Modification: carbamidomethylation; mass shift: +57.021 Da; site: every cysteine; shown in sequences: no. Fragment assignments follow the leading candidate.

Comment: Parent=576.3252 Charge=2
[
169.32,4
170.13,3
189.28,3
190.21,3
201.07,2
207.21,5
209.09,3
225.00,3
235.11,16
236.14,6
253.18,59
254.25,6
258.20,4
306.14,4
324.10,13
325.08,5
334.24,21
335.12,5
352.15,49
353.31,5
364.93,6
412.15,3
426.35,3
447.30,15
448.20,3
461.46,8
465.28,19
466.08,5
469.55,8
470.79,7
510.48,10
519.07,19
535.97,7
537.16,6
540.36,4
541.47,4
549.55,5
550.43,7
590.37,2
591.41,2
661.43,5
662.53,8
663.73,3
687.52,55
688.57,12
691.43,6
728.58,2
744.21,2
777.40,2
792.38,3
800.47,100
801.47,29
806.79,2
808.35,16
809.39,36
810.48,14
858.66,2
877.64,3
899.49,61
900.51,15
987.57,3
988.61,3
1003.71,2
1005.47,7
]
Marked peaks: a2 at 225.00, b2-H2O at 235.11, b2 at 253.18, y2-H2O at 258.20, a3 at 324.10, b3-H2O at 334.24, b3 at 352.15, b3 isotope at 353.31, b4-H2O at 447.30, b4-H2O isotope at 448.20, b4 at 465.28, y9++ at 519.07, y6 at 687.52, y6 isotope at 688.57, b6 at 691.43, y7 at 800.47, y7 isotope at 801.47, y8 at 899.49, y8 isotope at 900.51, b9-H2O at 987.57, b9-NH3 at 988.61, b9 at 1005.47
Proposed peptide: DHVIIINAEK, almost certain, 99%
Elemental formula: C51H86N14O16
Calculated mass: 1150.6346 Da
Protein: Large ribosomal subunit protein uL13 (rplM, P70974)
Observed mass: 1150.636 Da

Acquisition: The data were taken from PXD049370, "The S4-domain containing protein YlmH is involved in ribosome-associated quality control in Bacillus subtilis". The analysed material came from Bacillus subtilis subsp. subtilis str. 168. Conditions of this sample: strain: 168; material: cells; medium: LB; extract: anti-FLAG affinity pull-down, in-gel tryptic digest. The proteins had been digested by trypsin. MS/MS acquired on Q Exactive Plus. Fragment m/z values are accurate only to about 0.5.